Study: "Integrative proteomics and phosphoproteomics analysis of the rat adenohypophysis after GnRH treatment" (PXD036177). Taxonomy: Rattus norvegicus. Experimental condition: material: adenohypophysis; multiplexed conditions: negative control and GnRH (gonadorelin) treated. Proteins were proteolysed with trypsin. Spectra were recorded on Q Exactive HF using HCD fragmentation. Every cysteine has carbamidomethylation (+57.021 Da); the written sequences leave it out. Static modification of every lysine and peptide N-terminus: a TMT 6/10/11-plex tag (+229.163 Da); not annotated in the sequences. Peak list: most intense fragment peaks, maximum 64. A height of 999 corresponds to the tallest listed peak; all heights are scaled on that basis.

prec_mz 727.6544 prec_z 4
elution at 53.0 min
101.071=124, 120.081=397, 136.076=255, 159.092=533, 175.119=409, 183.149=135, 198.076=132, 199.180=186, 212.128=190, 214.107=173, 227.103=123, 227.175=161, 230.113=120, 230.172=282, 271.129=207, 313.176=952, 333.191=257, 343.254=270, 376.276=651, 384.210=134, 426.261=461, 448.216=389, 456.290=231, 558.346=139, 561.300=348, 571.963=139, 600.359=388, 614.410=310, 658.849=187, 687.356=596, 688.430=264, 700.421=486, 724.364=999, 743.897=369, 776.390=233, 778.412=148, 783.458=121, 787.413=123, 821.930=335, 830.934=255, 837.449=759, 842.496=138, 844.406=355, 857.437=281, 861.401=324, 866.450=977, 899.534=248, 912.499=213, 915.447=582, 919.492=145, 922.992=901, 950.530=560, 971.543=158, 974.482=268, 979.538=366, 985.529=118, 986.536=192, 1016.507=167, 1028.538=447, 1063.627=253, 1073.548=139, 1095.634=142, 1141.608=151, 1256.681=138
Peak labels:
175.119: y1
333.191: y3
448.216: y4
561.300: y5
724.364: y6
837.449: y7
950.530: y8
1063.627: y9
658.849: b8^2+
687.356: b9^2+
743.897: b10^2+
787.413: b11^2+
830.934: b12^2+
866.450: b13^2+
922.992: b14^2+
979.538: b15^2+
778.412: b11-H2O^2+
821.930: b12-H2O^2+
857.437: b13-H2O^2+
199.180: internal-LL-CO
227.175: internal-LL
101.071: Imm-Q
136.076: Imm-Y
230.172: cleaved tag
Leading candidate: ADKDQANDGLSSALLILYLDSAR
ID confidence: almost certain
Next best: none
Chemical formula: C121[13C]8H213N31[15N]2O42
Precursor mass error: +4.5 ppm
Explained intensity: 47%
Order taken from the database: A1-D8, S21-A22